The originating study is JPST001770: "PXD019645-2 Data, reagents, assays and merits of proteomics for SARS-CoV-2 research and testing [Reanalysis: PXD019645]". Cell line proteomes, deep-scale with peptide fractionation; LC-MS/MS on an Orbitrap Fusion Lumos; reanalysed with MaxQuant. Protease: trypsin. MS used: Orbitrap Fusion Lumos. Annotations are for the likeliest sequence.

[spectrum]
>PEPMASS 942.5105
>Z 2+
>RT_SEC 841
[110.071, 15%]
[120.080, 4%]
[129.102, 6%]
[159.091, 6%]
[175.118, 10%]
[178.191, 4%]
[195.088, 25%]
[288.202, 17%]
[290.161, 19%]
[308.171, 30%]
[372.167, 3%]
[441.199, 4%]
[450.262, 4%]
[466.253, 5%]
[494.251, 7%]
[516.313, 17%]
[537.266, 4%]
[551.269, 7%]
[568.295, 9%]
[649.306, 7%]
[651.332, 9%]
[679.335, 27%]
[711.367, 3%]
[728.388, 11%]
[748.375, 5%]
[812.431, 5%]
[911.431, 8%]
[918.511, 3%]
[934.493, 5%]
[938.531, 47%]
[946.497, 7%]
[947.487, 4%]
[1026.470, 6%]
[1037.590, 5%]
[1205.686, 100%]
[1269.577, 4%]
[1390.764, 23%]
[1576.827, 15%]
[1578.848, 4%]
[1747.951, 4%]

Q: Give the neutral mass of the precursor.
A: It is 1883.006 Da, since (m/z − 1.00728) × 2 gives that value.

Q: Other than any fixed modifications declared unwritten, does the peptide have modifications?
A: None.

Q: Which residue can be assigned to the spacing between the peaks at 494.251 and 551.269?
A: The gap comes to 57.018. The residue that fits is glycine (G), residue mass 57.021.

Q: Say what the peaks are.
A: 175.118 = y1 +R, 288.202 = y2 +L, 516.313 = y4 +VE, 728.388 = y6 +PD, 938.531 = y8 +PL, 1037.590 = y9 +V, 1205.686 = y11 +PA, 1390.764 = y13 +GQ, 1576.827 = y14 +W, 195.088 = b2 +HG, 308.171 = b3 +L, 494.251 = b4 +W, 551.269 = b5 +G, 679.335 = b6 +Q, 946.497 = b9 +PAV, 711.367 = y6-NH3, 290.161 = b3-H2O, 466.253 = a4, 651.332 = a6, 372.167 = internal WGQ, 441.199 = internal PDVE, 110.071 = imm H, 159.091 = imm W

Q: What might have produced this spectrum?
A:
* HGLWGQPAVPLPDVELR, probability 99%

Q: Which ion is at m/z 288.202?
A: Ion y2 is the peak at m/z 288.202: the last 2 residues (LR), charge 1+.

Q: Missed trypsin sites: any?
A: No missed sites.

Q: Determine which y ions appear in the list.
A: y1, y2, y4, y6, y8, y9, y11, y13 and y14.

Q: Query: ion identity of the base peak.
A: The peak at m/z 1205.686 belongs to y11, i.e. the last 11 residues (PAVPLPDVELR), charge 1+.